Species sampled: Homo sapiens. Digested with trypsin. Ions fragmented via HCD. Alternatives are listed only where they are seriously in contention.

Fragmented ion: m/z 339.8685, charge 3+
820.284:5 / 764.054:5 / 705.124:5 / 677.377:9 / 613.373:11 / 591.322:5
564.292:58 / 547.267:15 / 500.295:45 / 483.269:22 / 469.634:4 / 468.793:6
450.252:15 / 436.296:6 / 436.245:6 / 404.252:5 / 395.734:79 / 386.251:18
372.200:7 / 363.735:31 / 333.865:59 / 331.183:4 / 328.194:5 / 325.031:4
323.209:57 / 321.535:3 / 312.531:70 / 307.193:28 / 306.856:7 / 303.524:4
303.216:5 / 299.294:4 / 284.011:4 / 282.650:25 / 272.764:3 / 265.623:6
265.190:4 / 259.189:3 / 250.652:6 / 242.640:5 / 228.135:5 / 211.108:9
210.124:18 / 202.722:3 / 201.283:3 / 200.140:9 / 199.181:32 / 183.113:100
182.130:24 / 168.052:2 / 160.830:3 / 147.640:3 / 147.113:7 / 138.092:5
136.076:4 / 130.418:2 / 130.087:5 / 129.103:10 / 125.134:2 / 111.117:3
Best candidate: QVLLNM(+15.99)RK (almost certain, 99%)
Mods: oxidation on M6
Calculated monoisotopic mass: 1016.5801 Da
Precursor error: +3.5 ppm
Backbone bonds with an ion: 6 of 7
Organism: Homo sapiens
Measured neutral mass: 1016.584 Da
Annotated peaks: 129.10: y1-H2O; 130.09: y1-NH3; 147.11: y1; 200.14: a2; 210.12: b2-H2O; 211.11: b2-NH3; 228.14: b2; 250.65: y4-CH4SO++; 282.65: y4++; 303.22: y2; 323.21: b3-H2O; 333.87: p-H2O+++; 363.74: y6-CH4SO++; 386.25: y3-CH4SO; 395.73: y6++; 436.25: b7++; 436.30: b4-H2O; 450.25: y3; 500.30: y4-CH4SO; 547.27: y4-NH3; 564.29: y4; 677.38: y5